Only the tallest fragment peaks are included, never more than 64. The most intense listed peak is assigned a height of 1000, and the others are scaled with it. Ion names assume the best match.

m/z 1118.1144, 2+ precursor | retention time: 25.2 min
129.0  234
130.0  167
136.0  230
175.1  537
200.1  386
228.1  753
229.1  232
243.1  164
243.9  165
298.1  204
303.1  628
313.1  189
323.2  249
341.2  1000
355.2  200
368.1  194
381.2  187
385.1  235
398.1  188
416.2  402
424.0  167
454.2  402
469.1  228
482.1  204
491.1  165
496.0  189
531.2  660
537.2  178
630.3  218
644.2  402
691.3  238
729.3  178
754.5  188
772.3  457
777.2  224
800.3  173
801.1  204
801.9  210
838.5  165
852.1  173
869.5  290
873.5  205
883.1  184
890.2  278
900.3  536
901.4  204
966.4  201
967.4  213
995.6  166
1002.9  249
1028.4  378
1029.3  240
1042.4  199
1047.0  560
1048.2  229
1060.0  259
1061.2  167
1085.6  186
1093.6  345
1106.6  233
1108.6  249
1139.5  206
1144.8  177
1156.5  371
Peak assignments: 175.1: y1+, 200.1: a2+, 228.1: b2+, 303.1: y2+, 313.1: a3+, 323.2: b3-H2O+, 341.2: b3+, 398.1: y3-H2O+, 416.2: y3+, 454.2: b4+, 531.2: y4+, 644.2: y5+, 772.3: y6+, 838.5: b7+, 900.3: y7+, 901.4: y7+ iso1, 966.4: b8+, 1028.4: y8+, 1029.3: y8+ iso1, 1139.5: y9-NH3+, 1156.5: y9+
Suggested sequence: NLLLQQQQLQQQQLDIQR (99%)
Modified residues: none
Monoisotopic mass: 2234.2131 Da
Explained intensity: 48%
Bonds covered: 14 of 17
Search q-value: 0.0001
Protein match: Protein split ends (spen, Q8SX83)
Protein positions: 4351-4368
Order taken from the database: N1-L2

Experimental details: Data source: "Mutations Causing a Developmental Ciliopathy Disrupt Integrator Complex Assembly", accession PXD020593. The study's record names Drosophila melanogaster and Homo sapiens. Experimental condition: strain: S2. The proteins were cleaved with trypsin. For these measurements the instrument was Orbitrap Fusion. Expect fragment mass errors of up to 0.5 m/z.